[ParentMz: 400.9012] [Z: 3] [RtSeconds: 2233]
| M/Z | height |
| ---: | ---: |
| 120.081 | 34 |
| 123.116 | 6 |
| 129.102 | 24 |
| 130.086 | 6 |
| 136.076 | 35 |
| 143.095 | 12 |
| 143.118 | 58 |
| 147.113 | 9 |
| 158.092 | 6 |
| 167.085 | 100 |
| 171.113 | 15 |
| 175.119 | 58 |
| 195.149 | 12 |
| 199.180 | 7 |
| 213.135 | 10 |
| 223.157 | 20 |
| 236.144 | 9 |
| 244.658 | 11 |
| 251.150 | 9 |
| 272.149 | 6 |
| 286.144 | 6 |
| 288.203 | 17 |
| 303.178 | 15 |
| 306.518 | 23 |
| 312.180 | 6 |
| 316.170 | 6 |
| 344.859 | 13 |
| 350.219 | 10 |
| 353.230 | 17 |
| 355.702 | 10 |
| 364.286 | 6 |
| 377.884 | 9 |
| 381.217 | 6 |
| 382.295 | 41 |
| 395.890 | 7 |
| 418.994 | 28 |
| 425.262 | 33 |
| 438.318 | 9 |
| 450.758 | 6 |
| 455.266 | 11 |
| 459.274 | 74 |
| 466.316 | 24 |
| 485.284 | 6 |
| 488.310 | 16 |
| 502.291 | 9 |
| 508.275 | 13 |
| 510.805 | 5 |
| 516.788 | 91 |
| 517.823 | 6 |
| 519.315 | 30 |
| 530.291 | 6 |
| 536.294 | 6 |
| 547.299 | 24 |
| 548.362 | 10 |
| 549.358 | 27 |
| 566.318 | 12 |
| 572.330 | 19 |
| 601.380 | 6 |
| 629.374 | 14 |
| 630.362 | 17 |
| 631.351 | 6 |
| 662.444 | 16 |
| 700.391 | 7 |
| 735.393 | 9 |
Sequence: RPVLYFHIR (good, 90%)
Formula: C58H89N17O11 | Theoretical neutral mass: 1199.6927 Da | Precursor error: -9.1 ppm | Intensity explained: 25% | Cleavages seen: 6 of 8
Peaks accounted for:
  120.081 Imm-F
  136.076 Imm-Y
  158.092 y1-NH3+
  175.119 y1+
  213.135 y3++
  288.203 y2+
  353.230 b3+
  425.262 y3+
  438.318 a4+
  466.316 b4+
  572.330 y4+
  601.380 a5+
  629.374 b5+
  735.393 y5+

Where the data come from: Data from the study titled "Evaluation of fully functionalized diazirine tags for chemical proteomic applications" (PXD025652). Sample species: Homo sapiens. Digestion was done with trypsin. Fragmentation: HCD; instrument: Orbitrap Fusion Lumos.